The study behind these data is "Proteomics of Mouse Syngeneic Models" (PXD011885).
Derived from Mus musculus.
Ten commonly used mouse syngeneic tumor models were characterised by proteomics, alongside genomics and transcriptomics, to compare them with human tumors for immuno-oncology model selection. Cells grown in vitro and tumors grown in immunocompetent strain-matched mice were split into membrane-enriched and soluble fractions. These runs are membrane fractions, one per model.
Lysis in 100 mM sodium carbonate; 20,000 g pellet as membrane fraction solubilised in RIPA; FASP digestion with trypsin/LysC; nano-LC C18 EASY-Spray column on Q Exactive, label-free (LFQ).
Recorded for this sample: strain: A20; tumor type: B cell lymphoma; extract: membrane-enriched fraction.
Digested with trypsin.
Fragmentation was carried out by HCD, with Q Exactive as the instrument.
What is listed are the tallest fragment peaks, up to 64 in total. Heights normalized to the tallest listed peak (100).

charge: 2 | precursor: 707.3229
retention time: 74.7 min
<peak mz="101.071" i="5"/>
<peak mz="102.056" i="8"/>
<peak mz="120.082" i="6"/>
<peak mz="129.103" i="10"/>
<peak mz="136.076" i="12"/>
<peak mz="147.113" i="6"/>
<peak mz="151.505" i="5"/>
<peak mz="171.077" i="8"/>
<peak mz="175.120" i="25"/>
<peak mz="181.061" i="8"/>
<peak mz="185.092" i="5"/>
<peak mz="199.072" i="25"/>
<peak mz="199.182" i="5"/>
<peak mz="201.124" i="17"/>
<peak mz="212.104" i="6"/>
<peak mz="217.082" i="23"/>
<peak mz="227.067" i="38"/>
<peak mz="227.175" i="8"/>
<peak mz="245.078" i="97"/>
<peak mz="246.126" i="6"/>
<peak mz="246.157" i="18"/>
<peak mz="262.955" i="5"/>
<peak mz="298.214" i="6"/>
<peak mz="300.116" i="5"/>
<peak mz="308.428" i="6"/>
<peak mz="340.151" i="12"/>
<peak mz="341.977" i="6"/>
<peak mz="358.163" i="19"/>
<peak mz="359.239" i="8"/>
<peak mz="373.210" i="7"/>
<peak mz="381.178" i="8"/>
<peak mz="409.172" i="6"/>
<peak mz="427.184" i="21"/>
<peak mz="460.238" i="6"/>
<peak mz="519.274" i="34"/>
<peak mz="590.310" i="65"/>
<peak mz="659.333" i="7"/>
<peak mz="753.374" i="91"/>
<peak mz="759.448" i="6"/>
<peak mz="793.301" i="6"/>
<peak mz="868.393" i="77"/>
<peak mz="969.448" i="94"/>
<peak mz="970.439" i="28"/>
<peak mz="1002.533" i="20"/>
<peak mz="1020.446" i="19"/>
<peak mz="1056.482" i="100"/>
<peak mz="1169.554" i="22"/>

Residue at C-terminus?
Arginine [R].

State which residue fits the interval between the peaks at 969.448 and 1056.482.
That is a gap of 87.034, so it matches serine (S) (residue mass 87.032).

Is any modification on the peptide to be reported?
Yes. Modification(s): carbamidomethylation on C9.

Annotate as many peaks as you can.
175.120 -> y(1); 246.157 -> y(2); 359.239 -> y(3); 519.274 -> y(4); 590.310 -> y(5); 753.374 -> y(6); 868.393 -> y(7); 969.448 -> y(8); 1056.482 -> y(9); 245.078 -> b(2); 358.163 -> b(3); 227.067 -> b(2)-H2O; 340.151 -> b(3)-H2O; 427.184 -> b(4)-H2O; 102.056 -> a(1); 217.082 -> a(2); 201.124 -> LS internal; 136.076 -> imm Y

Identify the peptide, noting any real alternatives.
EDLSTDYAC(cam)IAR - 99%

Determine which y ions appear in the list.
y1, y2, y3, y4, y5, y6, y7, y8 and y9.

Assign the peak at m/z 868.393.
The ion at m/z 868.393 is y(7), corresponding to the last 7 residues (DYACIAR), charge 1+.